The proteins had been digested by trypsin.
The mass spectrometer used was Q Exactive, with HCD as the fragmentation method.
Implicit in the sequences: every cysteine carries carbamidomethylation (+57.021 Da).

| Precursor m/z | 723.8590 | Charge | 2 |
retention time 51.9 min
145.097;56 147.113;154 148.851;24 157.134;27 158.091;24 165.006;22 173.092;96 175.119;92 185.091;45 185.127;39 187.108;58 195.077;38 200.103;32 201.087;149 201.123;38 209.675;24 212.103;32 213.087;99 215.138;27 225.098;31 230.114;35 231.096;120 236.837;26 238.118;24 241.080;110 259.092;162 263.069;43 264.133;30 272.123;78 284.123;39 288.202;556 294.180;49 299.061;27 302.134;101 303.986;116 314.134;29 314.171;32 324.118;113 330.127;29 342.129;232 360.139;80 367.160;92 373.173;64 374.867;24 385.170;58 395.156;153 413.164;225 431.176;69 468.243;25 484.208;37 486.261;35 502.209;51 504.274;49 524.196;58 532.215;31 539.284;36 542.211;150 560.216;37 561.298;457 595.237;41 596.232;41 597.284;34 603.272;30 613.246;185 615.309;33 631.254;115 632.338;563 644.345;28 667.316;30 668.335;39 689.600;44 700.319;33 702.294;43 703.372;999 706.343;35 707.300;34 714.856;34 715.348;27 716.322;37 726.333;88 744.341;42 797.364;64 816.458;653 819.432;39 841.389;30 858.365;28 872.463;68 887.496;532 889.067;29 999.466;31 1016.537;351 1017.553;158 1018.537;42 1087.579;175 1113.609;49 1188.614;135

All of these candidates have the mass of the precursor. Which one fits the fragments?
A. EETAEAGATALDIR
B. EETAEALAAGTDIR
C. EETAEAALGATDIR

EETAEALAAGTDIR, option B. Counting the matched b and y ions gives 12 for A, 17 for B and 15 for C.

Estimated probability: 0.99
Peaks accounted for:
y_7 703.372
y_8 816.458
y_6 632.338
y_2 288.202
y_9 887.496
y_5 561.298
y_10 1016.537
b_3-H2O 342.129
b_4-H2O 413.164
b_6-H2O 613.246
y_11 1087.579
b_2 259.092
b_5-H2O 542.211
internal AE 201.087
y_12 1188.614
a_2 231.096
b_6 631.254
b_2-H2O 241.080
internal ETA 302.134
internal TA 173.092
y_1 175.119
b_7-H2O 726.333
b_3 360.139
internal AEA 272.123
b_4 431.176
b_8-H2O 797.364
internal TAEA 373.173
internal TA-CO 145.097
y_4 504.274
b_7 744.341
internal ETA-H2O 284.123
internal AL 185.127
b_5 560.216
y_4-H2O 486.261
internal AGT 230.114
precursor-H2O²⁺ 714.856
y_6-NH3 615.309
internal AAG 200.103
internal AGT-H2O 212.103
internal EAL 314.171
precursor-NH3²⁺ 715.348
internal AL-CO 157.134
y_1-NH3 158.091